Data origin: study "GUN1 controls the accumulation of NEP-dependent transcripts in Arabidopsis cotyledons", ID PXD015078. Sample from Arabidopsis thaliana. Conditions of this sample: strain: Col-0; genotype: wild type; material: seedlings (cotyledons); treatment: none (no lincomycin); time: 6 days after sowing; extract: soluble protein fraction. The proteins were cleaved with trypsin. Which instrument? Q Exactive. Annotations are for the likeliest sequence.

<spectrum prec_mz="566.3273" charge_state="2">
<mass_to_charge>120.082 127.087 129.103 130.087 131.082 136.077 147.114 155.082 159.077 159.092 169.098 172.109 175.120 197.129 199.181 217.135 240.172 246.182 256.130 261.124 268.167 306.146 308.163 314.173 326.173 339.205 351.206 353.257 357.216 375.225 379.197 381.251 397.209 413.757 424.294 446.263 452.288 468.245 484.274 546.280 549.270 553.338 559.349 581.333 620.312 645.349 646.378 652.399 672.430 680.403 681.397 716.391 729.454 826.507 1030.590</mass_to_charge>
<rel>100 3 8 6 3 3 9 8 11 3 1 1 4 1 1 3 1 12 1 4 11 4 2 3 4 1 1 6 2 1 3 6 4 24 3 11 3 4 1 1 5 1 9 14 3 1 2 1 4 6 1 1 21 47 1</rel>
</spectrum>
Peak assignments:
147.114: y1
246.182: y2
375.225: y3
446.263: y4
559.349: y5
672.430: y6
729.454: y7
826.507: y8
413.757: y8²⁺
1030.590: y10
159.077: b2
306.146: b3
129.103: y1-H2O
130.087: y1-NH3
357.216: y3-H2O
131.082: a2
127.087: internal PG-CO
155.082: internal PG
268.167: internal PGL
314.173: internal IAE
381.251: internal PGLI
452.288: internal PGLIA
581.333: internal PGLIAE
120.082: immonium F
Suggested sequence: TGFPGLIAEVK
Est. probability: 99%
Other candidates: none
Chemical formula: C53H86N12O15; Mass error: +5.7 ppm; Share of listed intensity explained: 81%; Precursor neutral mass: 1130.640 Da; Residues whose order the peaks leave open: none